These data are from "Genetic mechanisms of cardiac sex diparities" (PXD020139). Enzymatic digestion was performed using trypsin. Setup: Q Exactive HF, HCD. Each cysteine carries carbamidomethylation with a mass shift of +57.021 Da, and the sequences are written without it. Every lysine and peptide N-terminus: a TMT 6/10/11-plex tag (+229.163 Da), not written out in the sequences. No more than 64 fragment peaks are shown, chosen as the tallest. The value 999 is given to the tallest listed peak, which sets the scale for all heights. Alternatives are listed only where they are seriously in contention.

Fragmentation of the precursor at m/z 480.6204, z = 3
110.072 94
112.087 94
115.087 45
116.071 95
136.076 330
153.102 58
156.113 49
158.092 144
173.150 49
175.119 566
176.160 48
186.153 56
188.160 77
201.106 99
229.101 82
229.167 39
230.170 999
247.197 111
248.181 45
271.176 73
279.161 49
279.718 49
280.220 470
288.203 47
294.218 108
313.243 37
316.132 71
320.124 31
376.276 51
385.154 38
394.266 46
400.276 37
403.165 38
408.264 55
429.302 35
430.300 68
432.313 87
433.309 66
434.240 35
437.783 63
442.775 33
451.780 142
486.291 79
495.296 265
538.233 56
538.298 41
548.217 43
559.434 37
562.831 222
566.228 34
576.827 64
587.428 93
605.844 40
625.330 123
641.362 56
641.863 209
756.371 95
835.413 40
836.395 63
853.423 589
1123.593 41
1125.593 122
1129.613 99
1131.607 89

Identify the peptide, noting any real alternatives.
KPMSSYLR (0.99)

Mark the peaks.
112.087 (immonium R-NH3); 136.076 (immonium Y); 158.092 (y1-NH3); 175.119 (y1); 201.106 (internal-PM-CO); 229.101 (internal-PM); 230.170 (whole tag); 271.176 (y2-NH3); 288.203 (y2); 294.218 (b1(2+)); 316.132 (internal-PMS); 403.165 (internal-PMSS); 408.264 (b3(2+)); 434.240 (y3-NH3); 442.775 (b4-H2O(2+)); 451.780 (b4(2+)); 486.291 (b5-H2O(2+)); 495.296 (b5(2+)); 538.298 (y4); 559.434 (a1); 566.228 (internal-PMSSY); 576.827 (b6(2+)); 587.428 (b1); 625.330 (y5); 756.371 (y6); 835.413 (y7-H2O); 836.395 (y7-NH3); 853.423 (y7)

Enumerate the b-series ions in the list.
b1, b3, b4, b5 and b6.

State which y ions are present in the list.
y1, y2, y4, y5, y6 and y7.